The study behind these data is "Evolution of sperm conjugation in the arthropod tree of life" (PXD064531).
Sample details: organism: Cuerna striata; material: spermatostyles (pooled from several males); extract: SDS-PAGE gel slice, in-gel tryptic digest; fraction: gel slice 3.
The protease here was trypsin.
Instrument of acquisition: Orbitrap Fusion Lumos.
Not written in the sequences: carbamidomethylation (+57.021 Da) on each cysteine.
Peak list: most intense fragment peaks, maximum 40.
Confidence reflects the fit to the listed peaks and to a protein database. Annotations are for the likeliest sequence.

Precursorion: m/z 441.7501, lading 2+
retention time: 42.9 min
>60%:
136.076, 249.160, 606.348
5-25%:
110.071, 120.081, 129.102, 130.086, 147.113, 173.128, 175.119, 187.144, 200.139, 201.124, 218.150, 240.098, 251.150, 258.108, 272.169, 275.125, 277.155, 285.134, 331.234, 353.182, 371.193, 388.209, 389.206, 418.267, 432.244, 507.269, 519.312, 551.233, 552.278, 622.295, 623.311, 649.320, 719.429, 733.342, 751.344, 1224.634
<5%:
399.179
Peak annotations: 147.113: y1, 218.150: y2, 331.234: y3, 418.267: y4, 519.312: y5, 606.348: y6, 719.429: y7, 277.155: b2, 129.102: y1-18, 130.086: y1-17, 200.139: y2-18, 201.124: y2-17, 249.160: a2, 389.206: internal ISTS, 136.076: imm Y
Match: YISTSLAK
Reliability: 99%
PTMs: none
Theoretical neutral mass: 881.4858 Da
Precursor error: -0.2 ppm
Intensity explained: 64%
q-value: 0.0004
Observed mass: 881.486 Da
Residues whose order the peaks leave open: none